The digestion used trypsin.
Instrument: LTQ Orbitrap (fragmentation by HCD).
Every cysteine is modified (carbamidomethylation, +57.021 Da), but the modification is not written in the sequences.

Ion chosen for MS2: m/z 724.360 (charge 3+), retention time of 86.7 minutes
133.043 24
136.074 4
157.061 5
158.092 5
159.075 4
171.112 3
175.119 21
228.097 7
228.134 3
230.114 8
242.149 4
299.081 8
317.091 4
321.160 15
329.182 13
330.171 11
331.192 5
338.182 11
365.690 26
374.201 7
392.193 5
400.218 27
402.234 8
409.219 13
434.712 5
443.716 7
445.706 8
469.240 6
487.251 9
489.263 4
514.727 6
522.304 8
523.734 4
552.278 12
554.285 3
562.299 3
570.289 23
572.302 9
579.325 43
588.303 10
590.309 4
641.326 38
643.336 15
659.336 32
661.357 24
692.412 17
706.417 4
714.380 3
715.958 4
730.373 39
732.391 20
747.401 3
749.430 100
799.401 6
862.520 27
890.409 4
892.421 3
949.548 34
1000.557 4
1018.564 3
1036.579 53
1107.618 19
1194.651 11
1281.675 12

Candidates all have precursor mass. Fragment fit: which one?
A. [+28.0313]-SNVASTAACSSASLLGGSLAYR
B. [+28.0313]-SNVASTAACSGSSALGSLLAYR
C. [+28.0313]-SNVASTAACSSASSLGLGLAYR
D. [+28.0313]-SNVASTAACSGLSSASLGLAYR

C fits best. Matched b and y ions by option: 17 for A, 14 for B, 21 for C and 16 for D.

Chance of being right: 0.90
Interpreted peaks:
m/z 175.119: y1
m/z 338.182: y2
m/z 409.219: y3
m/z 522.304: y4
m/z 579.325: y5
m/z 692.412: y6
m/z 749.430: y7
m/z 862.520: y8
m/z 949.548: y9
m/z 1036.579: y10
m/z 1107.618: y11
m/z 1194.651: y12
m/z 1281.675: y13
m/z 230.114: b2
m/z 329.182: b3
m/z 400.218: b4
m/z 487.251: b5
m/z 588.303: b6
m/z 659.336: b7
m/z 730.373: b8
m/z 890.409: b9
m/z 158.092: y1-NH3
m/z 392.193: y3-NH3
m/z 562.299: y5-NH3
m/z 1018.564: y10-H2O
m/z 469.240: b5-H2O
m/z 570.289: b6-H2O
m/z 641.326: b7-H2O
m/z 159.075: internal-AS
m/z 171.112: internal-VA
m/z 228.134: internal-GLG
m/z 242.149: internal-GLA
m/z 133.043: immonium C(cam)
m/z 136.074: immonium Y